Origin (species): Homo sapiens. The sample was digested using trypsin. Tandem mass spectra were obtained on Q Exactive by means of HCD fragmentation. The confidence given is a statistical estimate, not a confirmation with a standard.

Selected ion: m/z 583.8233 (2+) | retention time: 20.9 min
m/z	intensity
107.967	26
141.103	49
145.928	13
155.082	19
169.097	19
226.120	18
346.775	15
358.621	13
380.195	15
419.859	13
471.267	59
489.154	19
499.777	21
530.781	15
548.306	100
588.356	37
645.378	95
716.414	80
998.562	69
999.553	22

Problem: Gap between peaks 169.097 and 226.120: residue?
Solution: The gap equals 57.023 and corresponds to glycine (G), which has a residue mass of 57.021.

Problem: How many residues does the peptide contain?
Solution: 13 amino acid residues.

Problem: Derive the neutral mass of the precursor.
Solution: First m/z − 1.00728, then × 2: 1165.632 Da.

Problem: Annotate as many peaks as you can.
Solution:
588.356 → y6
645.378 → y7 +G
716.414 → y8 +A
471.267 → y10(2+) +PQ
499.777 → y11(2+) +G
548.306 → y12(2+) +P
169.097 → b2 +AP
226.120 → b3 +G
141.103 → a2
155.082 → PG internal
380.195 → PGPQ internal

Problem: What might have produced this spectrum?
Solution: APGPQAGPGPGVR[+6.0201]
Confidence: high

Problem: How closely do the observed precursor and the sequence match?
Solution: Using the theoretical m/z of 583.8222, one obtains an error of +1.8 ppm.

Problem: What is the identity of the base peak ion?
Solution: m/z 548.306 is y12(2+): the last 12 residues (PGPQAGPGPGVR), charge 2+.